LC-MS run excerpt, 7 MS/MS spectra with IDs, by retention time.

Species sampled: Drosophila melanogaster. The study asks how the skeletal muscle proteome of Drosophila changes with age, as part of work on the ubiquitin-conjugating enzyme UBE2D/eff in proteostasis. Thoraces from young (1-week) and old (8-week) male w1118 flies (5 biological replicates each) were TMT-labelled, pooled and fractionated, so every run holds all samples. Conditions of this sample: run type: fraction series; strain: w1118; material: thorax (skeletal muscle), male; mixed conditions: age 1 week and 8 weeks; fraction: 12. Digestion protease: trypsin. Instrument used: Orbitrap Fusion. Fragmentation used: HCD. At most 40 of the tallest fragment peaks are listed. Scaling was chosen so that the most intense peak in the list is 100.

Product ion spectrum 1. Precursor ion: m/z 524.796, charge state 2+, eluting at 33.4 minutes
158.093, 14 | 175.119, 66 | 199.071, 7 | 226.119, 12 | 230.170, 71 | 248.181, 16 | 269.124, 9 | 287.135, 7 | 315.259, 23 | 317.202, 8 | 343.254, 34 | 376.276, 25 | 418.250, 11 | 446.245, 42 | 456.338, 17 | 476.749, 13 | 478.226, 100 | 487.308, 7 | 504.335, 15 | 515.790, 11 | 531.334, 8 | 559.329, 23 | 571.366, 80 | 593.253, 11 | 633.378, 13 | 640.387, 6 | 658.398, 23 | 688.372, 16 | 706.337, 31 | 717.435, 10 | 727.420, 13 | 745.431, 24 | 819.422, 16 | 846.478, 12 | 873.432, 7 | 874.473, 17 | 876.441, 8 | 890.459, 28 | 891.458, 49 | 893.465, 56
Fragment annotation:
y1 175.119
y4 478.226
y5 593.253
y6 706.337
b1 343.254
b2 456.338
b3 571.366
b4 658.398
b5 745.431
b6 874.473
y1-NH3 158.093
y2-NH3 287.135
b4-H2O 640.387
b5-H2O 727.420
a1 315.259
a5 717.435
a6 846.478
prec-H2O++ 515.790
tag ion 230.170
Matches: {"(tmt)-IIDSSER": "99%"}
Modifications: a TMT 6/10/11-plex tag on the N-terminus
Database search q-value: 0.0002
From protein: Phagocyte signaling-impaired protein (psidin, Q9VDQ7)
Organism: Drosophila melanogaster

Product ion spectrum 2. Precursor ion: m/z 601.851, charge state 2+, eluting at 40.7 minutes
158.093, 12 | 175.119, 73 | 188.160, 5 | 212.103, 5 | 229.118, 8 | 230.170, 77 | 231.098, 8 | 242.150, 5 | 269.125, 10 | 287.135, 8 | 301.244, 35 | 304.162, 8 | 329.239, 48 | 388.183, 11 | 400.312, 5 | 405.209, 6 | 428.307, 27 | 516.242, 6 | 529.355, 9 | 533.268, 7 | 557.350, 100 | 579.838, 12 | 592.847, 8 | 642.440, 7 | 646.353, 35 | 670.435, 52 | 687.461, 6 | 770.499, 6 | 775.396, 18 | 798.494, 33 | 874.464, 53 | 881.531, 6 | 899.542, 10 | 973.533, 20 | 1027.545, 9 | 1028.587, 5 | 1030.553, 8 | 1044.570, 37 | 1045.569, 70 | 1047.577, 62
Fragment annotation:
y1 175.119
y2 304.162
y3 405.209
y4 533.268
y5 646.353
y6 775.396
y7 874.464
b1 329.239
b2 428.307
b3 557.350
b4 670.435
b5 798.494
b6 899.542
b7 1028.587
y1-NH3 158.093
y2-NH3 287.135
y3-NH3 388.183
y4-NH3 516.242
b6-H2O 881.531
a1 301.244
a2 400.312
a3 529.355
a4 642.440
a5 770.499
prec-H2O++ 592.847
int(VE) 229.118
int(TE) 231.098
int(IQ) 242.150
tag ion 230.170
Matches: {"(tmt)-VVEIQTER": "99%"}
Modifications: a TMT 6/10/11-plex tag on the N-terminus
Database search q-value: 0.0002
From protein: Spectrin beta chain (beta-Spec, M9PF16)
Organism: Drosophila melanogaster

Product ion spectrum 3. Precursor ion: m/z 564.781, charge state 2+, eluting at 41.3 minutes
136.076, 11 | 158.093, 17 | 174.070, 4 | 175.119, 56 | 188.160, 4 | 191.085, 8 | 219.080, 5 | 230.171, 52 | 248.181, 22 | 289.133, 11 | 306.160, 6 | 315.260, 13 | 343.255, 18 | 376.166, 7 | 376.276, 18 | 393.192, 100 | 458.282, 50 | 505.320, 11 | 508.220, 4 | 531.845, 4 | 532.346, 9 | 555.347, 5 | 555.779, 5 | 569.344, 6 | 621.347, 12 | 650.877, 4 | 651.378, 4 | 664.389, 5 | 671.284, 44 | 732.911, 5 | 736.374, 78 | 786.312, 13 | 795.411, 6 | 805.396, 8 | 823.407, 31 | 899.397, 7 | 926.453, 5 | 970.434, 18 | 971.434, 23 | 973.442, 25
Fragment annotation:
y1 175.119
y2 306.160
y3 393.192
y4 508.220
y5 671.284
y6 786.312
b1 343.255
b2 458.282
b3 621.347
b4 736.374
b5 823.407
y1-NH3 158.093
y2-NH3 289.133
y3-NH3 376.166
b5-H2O 805.396
a1 315.260
a5 795.411
prec-H2O++ 555.779
int(SM-CO) 191.085
int(SM) 219.080
Imm-Y 136.076
tag ion 230.171
Matches: {"(tmt)-LDYDSMR": "99%"}
Modifications: a TMT 6/10/11-plex tag on the N-terminus
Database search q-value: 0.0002
From protein: Probable cytochrome P450 6a20 (Cyp6a20, Q9V773)
Organism: Drosophila melanogaster

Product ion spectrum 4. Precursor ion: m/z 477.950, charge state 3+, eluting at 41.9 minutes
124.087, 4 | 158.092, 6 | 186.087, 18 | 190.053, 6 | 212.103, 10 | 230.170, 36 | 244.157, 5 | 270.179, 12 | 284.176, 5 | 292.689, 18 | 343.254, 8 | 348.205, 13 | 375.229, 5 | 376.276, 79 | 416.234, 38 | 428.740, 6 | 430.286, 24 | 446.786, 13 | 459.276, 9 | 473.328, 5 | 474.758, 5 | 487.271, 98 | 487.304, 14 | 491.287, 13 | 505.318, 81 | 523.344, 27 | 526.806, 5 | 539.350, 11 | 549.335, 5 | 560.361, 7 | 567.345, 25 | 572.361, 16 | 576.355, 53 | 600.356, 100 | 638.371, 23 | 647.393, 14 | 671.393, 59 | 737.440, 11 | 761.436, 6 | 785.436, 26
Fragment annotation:
y1 376.276
y2 523.344
y3 638.371
y4 737.440
b1 343.254
b2 430.286
b3 567.345
b3++ 284.176
b4++ 348.205
b3-H2O 549.335
a3 539.350
tag ion 230.170
Matches: {"(tmt)-ISHQVDFK(tmt)": "99%"}
Modifications: a TMT 6/10/11-plex tag on the N-terminus and a TMT 6/10/11-plex tag on K8
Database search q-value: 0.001
From protein: Stretchin-Mlck, isoform U (Strn-Mlck, A0A0B4KG35)
Organism: Drosophila melanogaster

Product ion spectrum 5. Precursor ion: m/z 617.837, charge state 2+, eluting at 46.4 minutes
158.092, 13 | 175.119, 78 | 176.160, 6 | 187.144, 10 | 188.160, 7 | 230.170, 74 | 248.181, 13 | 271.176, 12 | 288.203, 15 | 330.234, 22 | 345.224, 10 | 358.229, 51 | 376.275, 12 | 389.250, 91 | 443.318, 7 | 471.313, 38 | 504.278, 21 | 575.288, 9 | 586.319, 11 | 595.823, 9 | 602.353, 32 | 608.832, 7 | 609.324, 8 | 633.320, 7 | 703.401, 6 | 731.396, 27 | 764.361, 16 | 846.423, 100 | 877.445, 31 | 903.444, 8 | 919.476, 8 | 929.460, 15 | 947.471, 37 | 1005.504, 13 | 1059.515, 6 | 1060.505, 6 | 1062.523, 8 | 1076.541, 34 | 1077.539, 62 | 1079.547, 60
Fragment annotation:
y1 175.119
y2 288.203
y3 389.250
y4 504.278
y5 633.320
y6 764.361
y7 877.445
b1 358.229
b2 471.313
b3 602.353
b4 731.396
b5 846.423
b6 947.471
y1-NH3 158.092
y2-NH3 271.176
b6-H2O 929.460
a1 330.234
a2 443.318
a4 703.401
a6 919.476
prec-H2O++ 608.832
prec-NH3++ 609.324
tag ion 230.170
Matches: {"(tmt)-QLMEDTIR": "99%"}
Modifications: a TMT 6/10/11-plex tag on the N-terminus
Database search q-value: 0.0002

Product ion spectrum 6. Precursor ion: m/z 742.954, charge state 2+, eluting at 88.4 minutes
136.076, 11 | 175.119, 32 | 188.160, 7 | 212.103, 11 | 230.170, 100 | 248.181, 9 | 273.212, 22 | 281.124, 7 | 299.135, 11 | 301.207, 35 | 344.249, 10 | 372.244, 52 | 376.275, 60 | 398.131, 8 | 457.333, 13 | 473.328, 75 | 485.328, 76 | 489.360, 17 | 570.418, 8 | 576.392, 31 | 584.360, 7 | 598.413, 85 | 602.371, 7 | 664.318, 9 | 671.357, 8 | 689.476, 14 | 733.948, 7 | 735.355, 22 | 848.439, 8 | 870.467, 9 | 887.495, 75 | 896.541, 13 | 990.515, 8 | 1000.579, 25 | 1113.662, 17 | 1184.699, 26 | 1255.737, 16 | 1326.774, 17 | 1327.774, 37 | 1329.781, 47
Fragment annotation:
y1 175.119
y8 887.495
y9 1000.579
y10 1113.662
y11 1184.699
b1 301.207
b2 372.244
b3 485.328
b4 598.413
b7 896.541
y8-NH3 870.467
a1 273.212
a2 344.249
a3 457.333
a4 570.418
prec-H2O++ 733.948
int(PN) 212.103
int(PNS-H2O) 281.124
int(PNS) 299.135
tag ion 230.170
Matches: {"(tmt)-AALLPNSLTSIR": "99%"}
Modifications: a TMT 6/10/11-plex tag on the N-terminus
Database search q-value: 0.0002
From protein: Protein kibra (kibra, Q9VFG8)
Organism: Drosophila melanogaster

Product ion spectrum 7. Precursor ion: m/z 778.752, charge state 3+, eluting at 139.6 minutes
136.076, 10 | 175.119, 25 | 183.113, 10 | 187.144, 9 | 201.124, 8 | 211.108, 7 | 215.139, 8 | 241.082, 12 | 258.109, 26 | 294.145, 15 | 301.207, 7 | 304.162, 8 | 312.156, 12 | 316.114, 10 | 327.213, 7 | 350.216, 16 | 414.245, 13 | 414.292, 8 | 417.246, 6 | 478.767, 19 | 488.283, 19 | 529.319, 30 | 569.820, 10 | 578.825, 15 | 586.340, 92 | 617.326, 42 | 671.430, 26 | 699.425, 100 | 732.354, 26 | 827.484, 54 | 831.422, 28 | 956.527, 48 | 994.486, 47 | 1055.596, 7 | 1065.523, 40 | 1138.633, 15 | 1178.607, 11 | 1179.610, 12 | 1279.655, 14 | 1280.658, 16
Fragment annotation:
y1 175.119
y2 304.162
y3 417.246
y4 488.283
y5 617.326
y6 732.354
y7 831.422
y8 994.486
y9 1065.523
y10 1178.607
y11 1279.655
b1 301.207
b2 414.292
b3 529.319
b4 586.340
b5 699.425
b6 827.484
b7 956.527
b8 1055.596
b9-H2O 1138.633
a5 671.430
int(VT-H2O) 183.113
int(TL-CO) 187.144
int(VT) 201.124
int(TL) 215.139
int(QE) 258.109
int(DEA) 316.114
Imm-Y 136.076
y10 M+1 1179.610
y11 M+1 1280.658
Matches: {"(tmt)-ALDGIQEVTLAYVDEAIER": "99%"}
Modifications: a TMT 6/10/11-plex tag on the N-terminus
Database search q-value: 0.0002
From protein: Probable cytochrome P450 12a4, mitochondrial (Cyp12a4, Q9VE00)
Organism: Drosophila melanogaster